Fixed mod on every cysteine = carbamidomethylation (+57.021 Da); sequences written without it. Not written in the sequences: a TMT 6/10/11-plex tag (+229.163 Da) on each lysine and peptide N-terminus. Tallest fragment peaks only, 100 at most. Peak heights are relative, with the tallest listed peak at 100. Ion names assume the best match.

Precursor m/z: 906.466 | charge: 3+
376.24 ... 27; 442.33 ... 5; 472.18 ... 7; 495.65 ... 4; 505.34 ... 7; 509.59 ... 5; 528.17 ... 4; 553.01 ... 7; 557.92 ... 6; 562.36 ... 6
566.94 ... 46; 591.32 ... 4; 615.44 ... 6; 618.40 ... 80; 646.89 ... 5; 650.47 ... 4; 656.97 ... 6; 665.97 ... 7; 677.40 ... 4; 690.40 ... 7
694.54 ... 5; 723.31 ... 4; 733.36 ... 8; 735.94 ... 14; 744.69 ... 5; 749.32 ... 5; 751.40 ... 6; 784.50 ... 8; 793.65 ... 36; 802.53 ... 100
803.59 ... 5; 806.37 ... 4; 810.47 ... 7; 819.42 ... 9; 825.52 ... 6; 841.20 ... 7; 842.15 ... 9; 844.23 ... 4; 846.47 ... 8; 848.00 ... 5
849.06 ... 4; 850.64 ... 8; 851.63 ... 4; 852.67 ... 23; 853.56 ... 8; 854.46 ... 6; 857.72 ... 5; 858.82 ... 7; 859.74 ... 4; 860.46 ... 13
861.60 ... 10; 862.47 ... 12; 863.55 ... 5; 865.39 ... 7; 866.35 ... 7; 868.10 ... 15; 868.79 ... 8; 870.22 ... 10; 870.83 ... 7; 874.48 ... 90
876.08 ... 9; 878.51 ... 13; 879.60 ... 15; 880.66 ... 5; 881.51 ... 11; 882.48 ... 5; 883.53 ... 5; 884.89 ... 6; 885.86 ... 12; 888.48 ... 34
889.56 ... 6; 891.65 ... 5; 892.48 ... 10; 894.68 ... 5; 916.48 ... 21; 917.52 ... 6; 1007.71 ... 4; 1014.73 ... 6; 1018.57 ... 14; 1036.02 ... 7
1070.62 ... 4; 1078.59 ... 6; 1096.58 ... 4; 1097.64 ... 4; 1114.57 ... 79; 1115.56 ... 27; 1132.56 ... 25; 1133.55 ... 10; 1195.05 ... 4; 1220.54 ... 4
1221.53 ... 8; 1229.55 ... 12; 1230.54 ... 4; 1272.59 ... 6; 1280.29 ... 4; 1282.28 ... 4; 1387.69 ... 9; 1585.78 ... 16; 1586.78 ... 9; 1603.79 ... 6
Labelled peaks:
m/z 376.24: y1
m/z 562.36: y2
m/z 690.40: y3
m/z 819.42: y4
m/z 916.48: y5
m/z 1114.57: y7
m/z 1585.78: y12
m/z 793.65: y12^2
m/z 1195.05: y19^2
m/z 442.33: b2
m/z 650.47: b4
m/z 810.47: b5
m/z 881.51: b6
m/z 1018.57: b7
m/z 1132.56: b8
m/z 566.94: b8^2
m/z 1603.79: b13
m/z 802.53: b13^2
m/z 1078.59: b18^2
m/z 1096.58: y7-H2O
m/z 784.50: y12-H2O^2
m/z 892.48: b15-H2O^2
m/z 735.94: b12-H2O^2 or y11-H2O^2
m/z 1229.55: y8 or b9
m/z 1387.69: y10 or b11
m/z 882.48: b6 M+1
m/z 917.52: y5 M+1
m/z 1133.55: b8 M+1
m/z 1586.78: y12 M+1
Shortlist:
#1 VLHACAHNPTGTDPTPEQWK - 99%
Formula: C114[13C]8H187N31[15N]2O35S | Theoretical neutral mass: 2716.3797 Da | Share of listed intensity explained: 43% | Backbone bonds with an ion: 13 of 19 | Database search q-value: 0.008 | Protein: Aspartate aminotransferase, cytoplasmic (Got1, P05201) | Location: 188-207 | Measured neutral mass: 2716.376 Da | Peptide ends: one end was not made by the enzyme

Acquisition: The sample under study is from Mus musculus. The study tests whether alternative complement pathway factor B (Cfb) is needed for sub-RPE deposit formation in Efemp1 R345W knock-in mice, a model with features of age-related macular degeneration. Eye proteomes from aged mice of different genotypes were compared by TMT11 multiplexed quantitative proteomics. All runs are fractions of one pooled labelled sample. Digestion of the proteins employed trypsin. These are CID spectra acquired on Orbitrap Fusion Lumos. Expect fragment mass errors of up to 0.5 m/z.